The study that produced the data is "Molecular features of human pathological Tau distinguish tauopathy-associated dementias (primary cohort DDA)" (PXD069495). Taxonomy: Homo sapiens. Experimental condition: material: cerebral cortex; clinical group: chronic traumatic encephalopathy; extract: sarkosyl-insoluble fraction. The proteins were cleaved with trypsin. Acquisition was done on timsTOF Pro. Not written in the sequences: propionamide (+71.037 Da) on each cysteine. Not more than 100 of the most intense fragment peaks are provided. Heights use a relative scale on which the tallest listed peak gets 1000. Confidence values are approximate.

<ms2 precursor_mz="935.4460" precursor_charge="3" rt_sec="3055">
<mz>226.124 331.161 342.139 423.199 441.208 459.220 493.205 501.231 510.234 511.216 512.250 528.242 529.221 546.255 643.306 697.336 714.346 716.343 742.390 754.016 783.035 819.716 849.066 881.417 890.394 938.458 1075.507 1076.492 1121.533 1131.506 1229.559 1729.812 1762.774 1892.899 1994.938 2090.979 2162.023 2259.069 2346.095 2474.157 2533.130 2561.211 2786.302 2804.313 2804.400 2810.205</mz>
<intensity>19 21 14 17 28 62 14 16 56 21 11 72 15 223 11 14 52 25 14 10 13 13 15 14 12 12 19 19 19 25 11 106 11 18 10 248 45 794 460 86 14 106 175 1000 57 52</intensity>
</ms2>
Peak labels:
ion	m/z
p	2804.313
y20	2259.069
y21	2346.095
y18	2090.979
b6	546.255
y15	1729.812
y23	2561.211
y22	2474.157
b6-H2O	528.242
b5	459.220
b8	714.346
y19	2162.023
b5-H2O	441.208
b4	331.161
y20-NH3²⁺	1121.533
b11	1075.507
y16	1892.899
b6-NH3	529.221
y6	742.390
b24	2533.130
b7	643.306
Potential peptides:
1. GSVSQSPAPTYPSDSHYTSLEQNVPR | 0.90
Chemical formula: C120H182N34O44
Explained intensity: 84%
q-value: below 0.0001
From protein: Protein bassoon (BSN, Q9UPA5)
Position in protein: 3204-3229
Observed mass: 2803.316 Da
Order not fixed by the main ion series: G1-V3, P9-T10, P12-L20, E21-V24, P25-R26